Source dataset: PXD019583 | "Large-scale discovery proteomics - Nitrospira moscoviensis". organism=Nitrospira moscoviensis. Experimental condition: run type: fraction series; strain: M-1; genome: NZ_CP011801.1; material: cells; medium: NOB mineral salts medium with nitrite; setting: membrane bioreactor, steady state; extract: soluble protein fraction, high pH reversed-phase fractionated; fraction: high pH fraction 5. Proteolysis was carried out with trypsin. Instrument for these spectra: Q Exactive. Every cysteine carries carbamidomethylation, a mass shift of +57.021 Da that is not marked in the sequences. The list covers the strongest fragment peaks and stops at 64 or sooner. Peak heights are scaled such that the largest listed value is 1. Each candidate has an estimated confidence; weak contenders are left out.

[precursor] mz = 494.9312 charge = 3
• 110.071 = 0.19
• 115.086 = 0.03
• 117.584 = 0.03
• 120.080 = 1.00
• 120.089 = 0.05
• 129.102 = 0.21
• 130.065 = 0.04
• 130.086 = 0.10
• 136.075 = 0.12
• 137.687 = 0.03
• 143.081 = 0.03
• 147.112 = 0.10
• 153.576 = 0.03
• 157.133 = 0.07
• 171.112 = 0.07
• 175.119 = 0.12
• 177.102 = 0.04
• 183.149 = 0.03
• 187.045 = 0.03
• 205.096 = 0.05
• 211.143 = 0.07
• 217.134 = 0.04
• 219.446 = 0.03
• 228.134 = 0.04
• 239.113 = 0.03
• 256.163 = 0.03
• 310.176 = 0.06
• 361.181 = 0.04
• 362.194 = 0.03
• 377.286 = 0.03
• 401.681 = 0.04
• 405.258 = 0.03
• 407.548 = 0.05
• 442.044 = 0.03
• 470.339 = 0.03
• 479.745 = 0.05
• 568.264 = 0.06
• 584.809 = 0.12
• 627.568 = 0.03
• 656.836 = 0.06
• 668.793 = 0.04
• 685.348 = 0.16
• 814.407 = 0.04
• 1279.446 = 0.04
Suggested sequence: LGGSPLACAEPVRR
Probability correct: 0.90
Molecular formula: C62H107N21O19S | Intensity explained: 18% | Protein match: DNA 3'-5' helicase (NITMOv2_2264, A0A0K2GCJ6) | Precursor neutral mass: 1481.772 Da | Order taken from the database: P5-L6, A7-R13
Peak annotations:
  685.348 y13++
  175.119 y1
  584.809 y10++
  171.112 b2
  656.836 y12++
  479.745 y8++
  228.134 b3